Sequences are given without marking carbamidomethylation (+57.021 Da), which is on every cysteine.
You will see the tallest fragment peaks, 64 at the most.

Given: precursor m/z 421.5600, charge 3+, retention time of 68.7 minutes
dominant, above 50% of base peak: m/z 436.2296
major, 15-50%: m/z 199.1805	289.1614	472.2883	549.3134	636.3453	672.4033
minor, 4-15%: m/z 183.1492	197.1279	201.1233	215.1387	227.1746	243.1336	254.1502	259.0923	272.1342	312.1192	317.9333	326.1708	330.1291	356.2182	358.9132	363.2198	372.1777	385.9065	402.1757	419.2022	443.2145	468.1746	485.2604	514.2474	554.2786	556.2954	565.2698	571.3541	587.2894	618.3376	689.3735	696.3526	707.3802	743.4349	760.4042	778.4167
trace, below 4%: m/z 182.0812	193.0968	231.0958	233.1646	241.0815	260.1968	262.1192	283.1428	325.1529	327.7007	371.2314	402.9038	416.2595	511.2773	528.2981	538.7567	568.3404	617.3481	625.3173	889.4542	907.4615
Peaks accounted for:
m/z 289.1614: y2
m/z 436.2296: y3
m/z 549.3134: y4
m/z 636.3453: y5
m/z 707.3802: y6
m/z 778.4167: y7
m/z 907.4615: y8
m/z 227.1746: b2
m/z 356.2182: b3
m/z 485.2604: b4
m/z 556.2954: b5
m/z 272.1342: y2-NH3
m/z 419.2022: y3-NH3
m/z 618.3376: y5-H2O
m/z 689.3735: y6-H2O
m/z 760.4042: y7-H2O
m/z 889.4542: y8-H2O
m/z 696.3526: b7-H2O
m/z 199.1805: a2
m/z 528.2981: a5
m/z 201.1233: internal SL
m/z 215.1387: internal LE-CO
m/z 231.0958: internal EE-CO
m/z 241.0815: internal EE-H2O
m/z 243.1336: internal LE
m/z 259.0923: internal EE
m/z 262.1192: internal FN
m/z 312.1192: internal EEA-H2O
m/z 330.1291: internal EEA
m/z 372.1777: internal LEE
m/z 443.2145: internal LEEA
Possible sequences:
#1 LLEEAASLFNR: high
Formula: C56H91N15O18
Monoisotopic mass: 1261.6667 Da
Precursor mass error: -6.7 ppm
Intensity explained: 66%
Cleavages seen: 8 of 10
Taxon: Homo sapiens
Precursor neutral mass: 1261.658 Da

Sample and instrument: Sample organism: Homo sapiens. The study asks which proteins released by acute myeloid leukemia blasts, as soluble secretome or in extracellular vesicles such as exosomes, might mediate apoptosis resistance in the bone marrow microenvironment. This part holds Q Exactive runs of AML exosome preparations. Recorded for this sample: material: exosomes (extracellular vesicles) from AML blasts; clinical group: acute myeloid leukemia; method: LC-MS/MS, Q Exactive. Peptides were produced with trypsin as the protease. MS/MS fragmentation: HCD.